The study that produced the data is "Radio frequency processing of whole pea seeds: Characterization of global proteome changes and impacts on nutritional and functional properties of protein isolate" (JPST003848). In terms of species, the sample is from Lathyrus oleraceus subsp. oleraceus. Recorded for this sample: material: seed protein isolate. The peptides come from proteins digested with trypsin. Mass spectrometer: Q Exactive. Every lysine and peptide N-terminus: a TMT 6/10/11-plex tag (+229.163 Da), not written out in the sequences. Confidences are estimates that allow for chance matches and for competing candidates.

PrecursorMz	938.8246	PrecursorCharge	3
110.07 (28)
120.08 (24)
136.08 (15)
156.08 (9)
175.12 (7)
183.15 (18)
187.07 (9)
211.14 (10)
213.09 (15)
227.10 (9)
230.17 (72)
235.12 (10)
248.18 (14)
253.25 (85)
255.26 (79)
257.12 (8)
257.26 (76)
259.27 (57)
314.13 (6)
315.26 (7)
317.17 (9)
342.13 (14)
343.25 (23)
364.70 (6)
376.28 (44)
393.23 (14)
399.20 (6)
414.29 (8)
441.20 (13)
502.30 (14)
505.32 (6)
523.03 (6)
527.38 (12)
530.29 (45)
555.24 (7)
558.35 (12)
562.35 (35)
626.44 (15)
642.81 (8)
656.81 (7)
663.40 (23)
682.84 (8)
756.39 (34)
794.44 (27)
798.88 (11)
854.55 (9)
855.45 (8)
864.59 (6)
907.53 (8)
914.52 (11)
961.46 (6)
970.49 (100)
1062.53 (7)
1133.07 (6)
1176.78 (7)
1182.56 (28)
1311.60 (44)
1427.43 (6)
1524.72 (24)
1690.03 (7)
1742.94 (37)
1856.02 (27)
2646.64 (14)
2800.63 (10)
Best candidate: YHPEVDPDEVNALAQLMTWK, probability 99%
Molecular formula: C122[13C]8H198N28[15N]2O37S
Calculated mass: 2813.4464 Da
Share of listed intensity explained: 45%
Bonds covered: 13 of 19
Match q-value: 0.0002
Neutral mass: 2813.452 Da
Residues the ladder does not order: P3-E4, P7-D8, V10-N11, A12-Q15
Fragment matches: 970.49: b6, 230.17: intact tag, 530.29: b2, 376.28: y1, 1311.60: b9, 562.35: y2, 756.39: b4, 110.07: H immonium, 1182.56: b8, 794.44: y4, 1524.72: b11, 663.40: y3, 136.08: Y immonium, 393.23: b1, 342.13: int(PDE), 502.30: a2, 441.20: int(PEVD), 855.45: b5, 907.53: y5, 555.24: int(PDEVN)